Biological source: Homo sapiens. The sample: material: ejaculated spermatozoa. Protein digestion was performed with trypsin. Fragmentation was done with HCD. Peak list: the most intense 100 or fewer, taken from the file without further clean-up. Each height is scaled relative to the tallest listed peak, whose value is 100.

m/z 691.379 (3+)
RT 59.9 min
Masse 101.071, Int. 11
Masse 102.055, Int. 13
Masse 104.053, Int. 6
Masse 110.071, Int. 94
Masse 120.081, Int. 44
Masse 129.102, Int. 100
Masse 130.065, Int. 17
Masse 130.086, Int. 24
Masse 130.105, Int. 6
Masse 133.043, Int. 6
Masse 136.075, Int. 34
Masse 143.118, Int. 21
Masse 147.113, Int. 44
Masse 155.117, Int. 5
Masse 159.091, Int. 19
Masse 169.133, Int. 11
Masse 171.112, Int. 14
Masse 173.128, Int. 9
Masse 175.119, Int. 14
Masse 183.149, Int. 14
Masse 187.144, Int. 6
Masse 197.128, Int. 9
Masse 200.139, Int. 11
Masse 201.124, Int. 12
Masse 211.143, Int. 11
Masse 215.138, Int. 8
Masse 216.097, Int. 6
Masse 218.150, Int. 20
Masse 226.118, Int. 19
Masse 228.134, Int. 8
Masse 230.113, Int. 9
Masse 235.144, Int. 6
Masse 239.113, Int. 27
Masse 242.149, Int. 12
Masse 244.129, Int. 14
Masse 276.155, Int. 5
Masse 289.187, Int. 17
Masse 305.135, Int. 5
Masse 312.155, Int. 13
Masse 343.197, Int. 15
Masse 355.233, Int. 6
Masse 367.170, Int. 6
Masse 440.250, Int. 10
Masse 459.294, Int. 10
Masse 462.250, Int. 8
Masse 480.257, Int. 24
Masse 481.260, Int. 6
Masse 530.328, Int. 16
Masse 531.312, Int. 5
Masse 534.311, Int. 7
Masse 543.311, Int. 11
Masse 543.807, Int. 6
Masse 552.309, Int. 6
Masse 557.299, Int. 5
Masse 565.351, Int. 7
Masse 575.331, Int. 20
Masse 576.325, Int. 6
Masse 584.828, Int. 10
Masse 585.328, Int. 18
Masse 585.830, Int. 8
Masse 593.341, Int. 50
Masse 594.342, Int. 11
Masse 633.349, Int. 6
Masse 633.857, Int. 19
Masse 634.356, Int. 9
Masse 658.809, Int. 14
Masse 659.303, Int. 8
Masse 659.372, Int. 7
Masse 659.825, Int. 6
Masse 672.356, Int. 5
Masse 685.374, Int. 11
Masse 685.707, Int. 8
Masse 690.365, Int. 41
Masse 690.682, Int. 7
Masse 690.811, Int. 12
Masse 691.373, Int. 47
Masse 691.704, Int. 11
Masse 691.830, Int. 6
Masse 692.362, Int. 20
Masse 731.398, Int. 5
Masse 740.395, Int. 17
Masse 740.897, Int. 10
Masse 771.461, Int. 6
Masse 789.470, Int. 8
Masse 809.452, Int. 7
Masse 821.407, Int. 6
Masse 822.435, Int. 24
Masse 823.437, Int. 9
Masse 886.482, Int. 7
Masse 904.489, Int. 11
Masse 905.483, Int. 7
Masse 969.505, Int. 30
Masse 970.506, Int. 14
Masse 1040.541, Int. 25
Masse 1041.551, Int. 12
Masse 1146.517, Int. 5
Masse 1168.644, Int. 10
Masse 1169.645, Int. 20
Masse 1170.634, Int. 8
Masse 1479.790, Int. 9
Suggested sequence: HTQLLPVDKAFYEAGIAAK
Estimated probability: 0.99
Modifications: none; Backbone bonds with an ion: 15 of 18; Source protein: Intraflagellar transport protein 172 homolog (IFT172, Q9UG01); Position in protein: 1567-1585; Organism: Homo sapiens; Measured neutral mass: 2071.115 Da; Stretches of unproven order: H1-T2, P6-V7, G15-I16
Peaks accounted for: 101.07: immonium Q, 102.06: immonium E, 110.07: immonium H, 120.08: immonium F, 129.10: y_1-H2O, 130.09: y_1-NH3, 130.11: y_1-H2O M+1, 136.08: immonium Y, 143.12: internal GI-CO, 147.11: y_1, 169.13: internal PV-CO, 171.11: internal GI, 183.15: internal LP-CO, 197.13: internal PV, 200.14: y_2-H2O, 201.12: y_2-NH3, 211.14: internal LP, 218.15: y_2, 230.11: internal TQ, 239.11: b_2, 242.15: internal QL, 244.13: internal DK, 289.19: y_3, 312.16: internal PVD, 343.20: internal TQL, 355.23: internal QLL, 367.17: b_3, 440.25: internal PVDK, 459.29: y_5, 462.25: b_4-H2O, 480.26: b_4, 481.26: b_4 M+1, 530.33: y_6, 543.31: b_10-H2O++, 552.31: b_10++, 575.33: b_5-H2O, 584.83: y_11++, 593.34: b_5, 594.34: b_5 M+1, 659.37: y_7, 685.37: precursor-H2O+++, 685.71: precursor-H2O+++ M+1, 691.37: precursor+++, 691.70: precursor+++ M+1, 731.40: y_14-H2O++, 740.40: y_14++, 740.90: y_14++ M+1, 789.47: b_7, 822.44: y_8, 823.44: y_8 M+1, 886.48: b_8-H2O, 904.49: b_8, 969.51: y_9, 970.51: y_9 M+1, 1040.54: y_10, 1041.55: y_10 M+1, 1168.64: y_11, 1479.79: y_14